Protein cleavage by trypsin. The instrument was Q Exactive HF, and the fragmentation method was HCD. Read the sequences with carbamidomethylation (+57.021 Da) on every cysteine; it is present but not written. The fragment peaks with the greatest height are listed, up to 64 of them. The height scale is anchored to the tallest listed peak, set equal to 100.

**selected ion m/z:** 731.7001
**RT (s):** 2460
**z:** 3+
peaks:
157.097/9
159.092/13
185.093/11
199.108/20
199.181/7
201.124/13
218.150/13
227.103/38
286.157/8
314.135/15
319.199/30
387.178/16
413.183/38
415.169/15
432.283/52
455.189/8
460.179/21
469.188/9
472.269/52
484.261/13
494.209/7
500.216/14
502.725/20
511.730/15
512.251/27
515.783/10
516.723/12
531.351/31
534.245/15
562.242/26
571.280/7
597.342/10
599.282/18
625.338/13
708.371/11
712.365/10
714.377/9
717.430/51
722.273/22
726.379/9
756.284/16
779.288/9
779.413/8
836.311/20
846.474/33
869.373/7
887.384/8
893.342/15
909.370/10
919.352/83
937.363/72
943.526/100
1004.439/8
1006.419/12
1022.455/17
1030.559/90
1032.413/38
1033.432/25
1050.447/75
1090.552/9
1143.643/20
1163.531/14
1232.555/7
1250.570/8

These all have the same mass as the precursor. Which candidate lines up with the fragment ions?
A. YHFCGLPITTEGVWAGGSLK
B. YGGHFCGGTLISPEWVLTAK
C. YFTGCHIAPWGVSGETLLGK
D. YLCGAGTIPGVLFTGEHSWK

Answer: B

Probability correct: 0.99
Labelled peaks:
  157.097 int SP-CO
  159.092 W immonium
  185.093 int SP
  199.108 int PE-CO
  201.124 y(2)-NH3
  218.150 y(2)
  227.103 int PE
  286.157 int WV
  314.135 int SPE
  319.199 y(3)
  387.178 a(4)
  413.183 int PEW
  415.169 b(4)
  432.283 y(4)
  460.179 b(9)-H2O(2+)
  469.188 b(9)(2+)
  472.269 y(8)(2+)
  500.216 int SPEW
  512.251 int PEWV
  515.783 y(9)(2+)
  516.723 b(10)-H2O(2+)
  531.351 y(5)
  534.245 a(5)
  562.242 b(5)
  625.338 int PEWVL
  717.430 y(6)
  722.273 b(6)
  726.379 int PEWVLT
  779.288 b(7)
  836.311 b(8)
  846.474 y(7)
  909.370 a(9)
  919.352 b(9)-H2O
  937.363 b(9)
  943.526 y(8)
  1022.455 a(10)
  1030.559 y(9)
  1050.447 b(10)
  1143.643 y(10)
  1163.531 b(11)
  1232.555 b(12)-H2O
  1250.570 b(12)